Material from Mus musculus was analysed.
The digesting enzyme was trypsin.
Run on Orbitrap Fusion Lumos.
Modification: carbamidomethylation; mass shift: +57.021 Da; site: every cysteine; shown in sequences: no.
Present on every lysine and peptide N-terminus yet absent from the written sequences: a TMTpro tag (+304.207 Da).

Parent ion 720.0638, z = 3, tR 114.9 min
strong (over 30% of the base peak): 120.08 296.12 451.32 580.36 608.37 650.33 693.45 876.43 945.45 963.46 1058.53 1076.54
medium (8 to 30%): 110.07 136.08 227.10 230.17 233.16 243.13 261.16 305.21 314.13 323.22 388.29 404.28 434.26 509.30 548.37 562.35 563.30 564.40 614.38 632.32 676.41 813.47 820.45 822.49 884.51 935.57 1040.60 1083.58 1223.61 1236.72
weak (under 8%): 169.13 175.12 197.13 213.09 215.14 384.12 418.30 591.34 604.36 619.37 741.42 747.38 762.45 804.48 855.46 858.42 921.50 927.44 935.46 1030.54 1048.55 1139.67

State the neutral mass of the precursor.
From (m/z − 1.00728) × 3 we get 2157.170 Da.

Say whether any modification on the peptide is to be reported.
No modifications to list.

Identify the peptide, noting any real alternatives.
EESPESLFLELEK
Chance of being right: 99%

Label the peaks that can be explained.
  945.45 b6-18
  451.32 y1
  650.33 b3
  963.46 b6
  580.36 y2
  120.08 immonium F
  1076.54 b7
  876.43 b5
  296.12 int. ESP-18
  693.45 y3
  1058.53 b7-18
  822.49 y4
  305.21 whole tag
  632.32 b3-18
  563.30 b2
  1223.61 b8
  562.35 y2-18
  233.16 int. LF-28
  243.13 int. LE
  314.13 int. ESP
  434.26 b1
  935.57 y5
  676.41 y3-17
  227.10 int. PE
  261.16 int. LF
  935.46 a6
  1048.55 a7
  215.14 int. LE-28
  804.48 y4-18
  858.42 b5-18
  747.38 b4
Apparently also in the isolation window: GFVPDTPVGVAHFLLQR (3+), giving y1 175.12, b2 509.30, b3 608.37, y6 813.47, b5 820.45, y7 884.51, b6 921.50, y9 1040.60, y10 1139.67, y11 1236.72